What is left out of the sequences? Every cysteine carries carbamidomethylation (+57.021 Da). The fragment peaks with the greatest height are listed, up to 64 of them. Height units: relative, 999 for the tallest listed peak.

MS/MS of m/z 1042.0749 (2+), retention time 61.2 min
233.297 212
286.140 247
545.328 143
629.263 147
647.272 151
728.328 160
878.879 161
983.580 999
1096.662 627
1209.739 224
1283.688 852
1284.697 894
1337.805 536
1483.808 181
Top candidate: AVDMETVQILPELVSTLPK, probability 90%
Modified residues: none
Chemical formula: C93H159N21O30S
Error: +3.4 ppm
Explained intensity: 58%
Bonds covered: 7 of 18
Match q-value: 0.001
Organism: Nezara viridula
Precursor neutral mass: 2082.135 Da
Order not fixed by the main ion series: A1-D3, M4-T6, P11-V14, S15-K19
Matched peaks: [(983.580, "y9"), (1096.662, "y10"), (1337.805, "y12"), (286.140, "b3"), (1209.739, "y11"), (728.328, "b7-18"), (647.272, "b6"), (629.263, "b6-18"), (545.328, "y5")]

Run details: Sample species: Nezara viridula. Experimental condition: material: salivary glands; sex and stage: mature female; extract: soluble protein extract, trypsin digest. The peptides result from digestion with trypsin. Instrument = Q Exactive Plus.